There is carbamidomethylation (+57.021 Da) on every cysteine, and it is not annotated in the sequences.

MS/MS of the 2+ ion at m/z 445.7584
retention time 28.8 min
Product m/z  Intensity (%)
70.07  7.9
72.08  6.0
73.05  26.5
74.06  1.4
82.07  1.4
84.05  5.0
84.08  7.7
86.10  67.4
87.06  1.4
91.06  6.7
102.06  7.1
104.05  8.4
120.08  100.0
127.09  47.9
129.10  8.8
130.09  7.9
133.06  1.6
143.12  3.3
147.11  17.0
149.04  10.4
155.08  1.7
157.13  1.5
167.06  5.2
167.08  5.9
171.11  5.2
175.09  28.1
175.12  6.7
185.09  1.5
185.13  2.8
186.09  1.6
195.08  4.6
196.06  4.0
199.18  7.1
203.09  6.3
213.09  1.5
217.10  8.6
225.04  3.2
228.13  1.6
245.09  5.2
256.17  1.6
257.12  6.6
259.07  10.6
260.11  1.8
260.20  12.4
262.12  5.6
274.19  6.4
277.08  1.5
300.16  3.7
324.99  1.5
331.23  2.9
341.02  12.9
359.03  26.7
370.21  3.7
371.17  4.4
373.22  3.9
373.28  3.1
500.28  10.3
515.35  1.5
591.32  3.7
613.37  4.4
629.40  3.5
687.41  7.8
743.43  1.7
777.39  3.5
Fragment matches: y1 +K (147.11) | y2 +I (260.20) | y3 +I (373.28) | y5 +AA (515.35) | y6 +N (629.40) | y7 +N (743.43) | b2 +FN (262.12) | y1-18 (129.10) | y1-17 (130.09) | b2-17 (245.09) | internal-AAI (256.17) | internal-NAA (257.12) | internal-NAAI (370.21) | internal-NNAA (371.17) | imm. K-17 (84.08) | imm. L/I (86.10) | imm. N (87.06) | imm. F (120.08)
Top hit: FNNAAIIK
Chance of being right: 99%
Mods: none
Monoisotopic mass: 889.5022 Da
Matched intensity: 44%
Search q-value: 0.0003
Source protein: Protease 7 (ompT, P58603)
Position in protein: 66-73
Organism: Escherichia coli

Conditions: The biological material was derived from Escherichia coli. The sample: run type: fraction series; material: cells; pool: peptides of all growth temperatures (37°C and 42°C); extract: high pH reversed-phase peptide fraction. The digestion used trypsin. For these measurements the instrument was Q Exactive.